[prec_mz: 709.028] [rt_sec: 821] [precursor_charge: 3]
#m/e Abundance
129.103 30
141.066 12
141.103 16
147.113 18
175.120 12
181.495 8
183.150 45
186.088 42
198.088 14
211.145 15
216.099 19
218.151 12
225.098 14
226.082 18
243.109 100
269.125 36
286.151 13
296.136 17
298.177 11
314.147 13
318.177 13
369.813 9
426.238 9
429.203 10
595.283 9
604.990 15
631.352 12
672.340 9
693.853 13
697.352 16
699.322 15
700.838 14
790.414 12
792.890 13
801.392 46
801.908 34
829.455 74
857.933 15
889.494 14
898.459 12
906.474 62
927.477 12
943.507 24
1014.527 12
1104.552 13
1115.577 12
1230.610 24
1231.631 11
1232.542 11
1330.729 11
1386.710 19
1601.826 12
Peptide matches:
* ANGAPISQGVDTANPTK(cam)QGNK (75%)
Peak labels:
  129.10 y1-H2O+
  147.11 y1+
  183.15 internal-PI-CO
  186.09 b2+
  198.09 internal-SQ-H2O
  211.15 internal-PI
  216.10 internal-SQ
  225.10 b3-H2O+
  226.08 b3-NH3+
  243.11 b3+
  286.15 a4+
  296.14 b4-H2O+
  298.18 internal-PIS
  314.15 b4+
  318.18 y3+
  426.24 internal-PISQ
  429.20 y4-NH3+
  631.35 y5+
  693.85 y13++
  792.89 y15-NH3++
  801.39 y15++
  829.46 y7+
  857.93 y16++
  906.47 y17++
  943.51 y8+
  1014.53 y9+
  1115.58 y10+
  1230.61 y11+
  1386.71 y13+

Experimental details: Organism of origin: Homo sapiens. Cells lysed in NP40 buffer with protease/phosphatase inhibitors; 250 µg lysate incubated with anti-Flag magnetic beads, washed, bound proteins resolved by SDS-PAGE; LC-MS/MS on LTQ Orbitrap. The sample: strain: A375; material: cell lysate; genotype: empty vector; extract: anti-Flag immunoprecipitation. Protease for the digest: trypsin. The instrument in this experiment was LTQ Orbitrap; ions were fragmented by HCD.